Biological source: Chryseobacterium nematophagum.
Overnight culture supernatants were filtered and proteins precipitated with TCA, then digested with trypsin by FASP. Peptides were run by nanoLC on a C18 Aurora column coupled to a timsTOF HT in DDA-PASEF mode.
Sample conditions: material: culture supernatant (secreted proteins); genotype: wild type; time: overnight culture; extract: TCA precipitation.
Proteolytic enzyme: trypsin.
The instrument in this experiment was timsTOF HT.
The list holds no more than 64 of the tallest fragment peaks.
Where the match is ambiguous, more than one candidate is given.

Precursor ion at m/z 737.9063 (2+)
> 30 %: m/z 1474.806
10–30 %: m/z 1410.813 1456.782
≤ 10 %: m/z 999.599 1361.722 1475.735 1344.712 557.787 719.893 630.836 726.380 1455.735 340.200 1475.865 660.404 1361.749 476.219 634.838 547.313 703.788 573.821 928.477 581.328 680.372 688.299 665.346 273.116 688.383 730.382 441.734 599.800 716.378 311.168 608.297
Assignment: ITNM(+15.99)PNKLGTNKK 99%
Molecular formula: C62H111N19O20S; Matched intensity: 63%; Bond coverage: 6 of 12
Assignments: b3-H2O (311.168), b4 (476.219), y5 (547.313), y10^2 (573.821), y11^2 (630.836), y6 (660.404), b8 (928.477), y9 (999.599), y12-NH3 (1344.712), y12 (1361.722), precursor (1474.806)